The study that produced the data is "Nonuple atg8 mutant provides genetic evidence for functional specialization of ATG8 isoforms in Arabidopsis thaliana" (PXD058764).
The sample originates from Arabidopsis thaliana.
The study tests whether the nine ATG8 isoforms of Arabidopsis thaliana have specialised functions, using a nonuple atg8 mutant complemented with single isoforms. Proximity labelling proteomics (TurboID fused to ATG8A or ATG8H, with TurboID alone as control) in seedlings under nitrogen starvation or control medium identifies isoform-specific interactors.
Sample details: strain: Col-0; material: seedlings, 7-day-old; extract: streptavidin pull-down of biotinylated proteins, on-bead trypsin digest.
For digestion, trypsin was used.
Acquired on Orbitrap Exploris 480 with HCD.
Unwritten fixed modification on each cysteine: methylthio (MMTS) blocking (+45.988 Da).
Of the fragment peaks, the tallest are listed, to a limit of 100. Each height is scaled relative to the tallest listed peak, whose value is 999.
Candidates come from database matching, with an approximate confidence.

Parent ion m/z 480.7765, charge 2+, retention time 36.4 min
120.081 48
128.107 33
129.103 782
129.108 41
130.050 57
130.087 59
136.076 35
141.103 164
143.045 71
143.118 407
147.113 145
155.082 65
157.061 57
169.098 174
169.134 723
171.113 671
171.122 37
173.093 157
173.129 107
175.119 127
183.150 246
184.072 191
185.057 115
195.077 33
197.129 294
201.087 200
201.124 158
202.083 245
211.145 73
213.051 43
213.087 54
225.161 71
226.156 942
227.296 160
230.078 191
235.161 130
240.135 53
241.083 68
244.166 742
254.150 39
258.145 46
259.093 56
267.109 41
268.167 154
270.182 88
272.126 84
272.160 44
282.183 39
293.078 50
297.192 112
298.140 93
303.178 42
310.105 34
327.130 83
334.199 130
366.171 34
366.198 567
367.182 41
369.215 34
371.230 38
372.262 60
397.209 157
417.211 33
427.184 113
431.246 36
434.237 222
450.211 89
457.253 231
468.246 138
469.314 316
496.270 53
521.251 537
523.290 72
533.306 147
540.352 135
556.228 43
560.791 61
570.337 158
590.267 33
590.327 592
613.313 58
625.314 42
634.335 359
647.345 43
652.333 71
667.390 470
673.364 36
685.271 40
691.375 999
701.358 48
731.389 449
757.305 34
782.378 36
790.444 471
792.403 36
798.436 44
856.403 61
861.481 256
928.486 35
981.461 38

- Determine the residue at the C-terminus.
  Arginine, symbol R.

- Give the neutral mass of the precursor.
  Mass (neutral) 959.538 Da, computed as (m/z − 1.00728) × 2.

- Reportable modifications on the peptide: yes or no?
  No, there is none to report.

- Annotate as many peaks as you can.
  175.119,y1 +R
434.237,y4 +GTT
533.306,y5 +V
590.327,y6 +G
691.375,y7 +T
790.444,y8 +V
861.481,y9 +A
431.246,y9(2+)
171.113,b2 +VA
270.182,b3 +V
371.230,b4 +T
417.211,y4-NH3
673.364,y7-H2O
143.118,a2
240.135,VTG-H2O internal
254.150,AVT-H2O internal
258.145,VTG internal
272.160,AVT internal

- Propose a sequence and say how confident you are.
  VAVTGVGTTR (confidence 99%)

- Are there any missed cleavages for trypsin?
  Count: 0.